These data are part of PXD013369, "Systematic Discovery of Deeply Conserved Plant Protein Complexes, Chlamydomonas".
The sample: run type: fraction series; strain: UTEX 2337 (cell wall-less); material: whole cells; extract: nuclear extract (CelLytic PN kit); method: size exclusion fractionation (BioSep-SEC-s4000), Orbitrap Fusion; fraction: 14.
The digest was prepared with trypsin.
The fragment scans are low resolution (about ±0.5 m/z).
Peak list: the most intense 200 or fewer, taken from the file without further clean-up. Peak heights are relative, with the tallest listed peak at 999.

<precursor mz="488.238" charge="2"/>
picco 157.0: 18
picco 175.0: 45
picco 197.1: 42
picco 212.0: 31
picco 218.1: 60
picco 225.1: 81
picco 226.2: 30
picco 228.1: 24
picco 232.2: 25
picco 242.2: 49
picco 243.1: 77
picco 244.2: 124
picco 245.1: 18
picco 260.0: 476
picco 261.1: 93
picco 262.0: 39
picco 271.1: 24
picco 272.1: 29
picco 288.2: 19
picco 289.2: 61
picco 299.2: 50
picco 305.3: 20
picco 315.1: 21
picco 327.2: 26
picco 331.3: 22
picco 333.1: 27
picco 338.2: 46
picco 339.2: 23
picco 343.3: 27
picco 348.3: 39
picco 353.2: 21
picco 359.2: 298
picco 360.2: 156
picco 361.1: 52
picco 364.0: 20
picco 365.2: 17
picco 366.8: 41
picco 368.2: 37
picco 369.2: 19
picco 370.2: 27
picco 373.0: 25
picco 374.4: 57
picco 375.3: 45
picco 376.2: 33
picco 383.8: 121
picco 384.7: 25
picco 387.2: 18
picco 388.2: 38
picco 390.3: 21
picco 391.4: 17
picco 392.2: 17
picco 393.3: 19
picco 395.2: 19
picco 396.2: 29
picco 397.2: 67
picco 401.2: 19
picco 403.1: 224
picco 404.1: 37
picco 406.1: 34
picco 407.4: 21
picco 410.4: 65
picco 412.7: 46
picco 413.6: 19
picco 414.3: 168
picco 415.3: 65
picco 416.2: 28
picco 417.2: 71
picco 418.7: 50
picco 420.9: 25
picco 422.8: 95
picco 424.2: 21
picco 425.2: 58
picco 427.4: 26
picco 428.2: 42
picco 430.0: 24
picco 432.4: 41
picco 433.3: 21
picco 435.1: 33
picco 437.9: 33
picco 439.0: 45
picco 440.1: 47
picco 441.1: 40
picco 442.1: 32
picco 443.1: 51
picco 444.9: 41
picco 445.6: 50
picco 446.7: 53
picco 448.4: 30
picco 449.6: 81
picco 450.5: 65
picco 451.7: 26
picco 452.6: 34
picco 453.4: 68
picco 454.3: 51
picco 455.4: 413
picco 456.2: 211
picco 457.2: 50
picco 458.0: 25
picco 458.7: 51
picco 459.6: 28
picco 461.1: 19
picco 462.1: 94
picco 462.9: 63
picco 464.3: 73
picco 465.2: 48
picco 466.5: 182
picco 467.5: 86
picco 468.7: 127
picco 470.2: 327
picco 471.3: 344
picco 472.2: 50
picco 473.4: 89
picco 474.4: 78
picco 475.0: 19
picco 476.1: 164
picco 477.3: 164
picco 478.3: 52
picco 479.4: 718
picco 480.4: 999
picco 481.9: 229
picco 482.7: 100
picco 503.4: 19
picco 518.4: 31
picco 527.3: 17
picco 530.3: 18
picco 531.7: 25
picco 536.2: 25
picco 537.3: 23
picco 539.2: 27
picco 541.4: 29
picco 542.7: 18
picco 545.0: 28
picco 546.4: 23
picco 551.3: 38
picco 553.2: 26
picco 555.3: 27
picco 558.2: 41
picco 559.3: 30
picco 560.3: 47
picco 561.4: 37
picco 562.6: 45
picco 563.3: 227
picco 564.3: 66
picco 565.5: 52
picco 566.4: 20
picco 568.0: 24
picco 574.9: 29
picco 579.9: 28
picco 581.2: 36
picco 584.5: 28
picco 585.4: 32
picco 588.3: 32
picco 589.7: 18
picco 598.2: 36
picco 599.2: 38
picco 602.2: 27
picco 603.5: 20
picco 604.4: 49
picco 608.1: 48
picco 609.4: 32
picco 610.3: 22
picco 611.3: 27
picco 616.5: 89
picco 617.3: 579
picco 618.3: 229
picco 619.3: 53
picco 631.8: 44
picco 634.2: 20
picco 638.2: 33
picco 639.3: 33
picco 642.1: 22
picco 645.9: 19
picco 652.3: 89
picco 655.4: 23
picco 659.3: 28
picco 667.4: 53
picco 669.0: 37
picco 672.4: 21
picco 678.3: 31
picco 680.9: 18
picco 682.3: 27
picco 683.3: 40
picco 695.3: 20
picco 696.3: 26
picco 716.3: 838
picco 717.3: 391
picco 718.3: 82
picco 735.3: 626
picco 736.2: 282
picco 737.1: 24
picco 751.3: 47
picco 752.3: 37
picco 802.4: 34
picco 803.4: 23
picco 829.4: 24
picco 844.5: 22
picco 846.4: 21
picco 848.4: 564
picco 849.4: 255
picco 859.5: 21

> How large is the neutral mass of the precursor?
974.461 Da [(m/z − 1.00728) × 2].

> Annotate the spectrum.
243.1 b2-NH3, 260.0 b2, 289.2 y3, 359.2 b3, 360.2 y4, 361.1 y4 isotope, 388.2 a4, 422.8 y9++, 470.2 b5-NH3, 479.4 parent-H2O++, 598.2 b6-H2O, 617.3 y7, 618.3 y7 isotope, 716.3 y8, 717.3 y8 isotope, 844.5 y9

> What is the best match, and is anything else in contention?
MQVGAEAGGR
Posterior probability: 0.99

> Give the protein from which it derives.
Phosphoenolpyruvate carboxylase 2 (Ppc2, Q6R2V6), residues 815 to 824 (not unique: other genes encoding it, 1).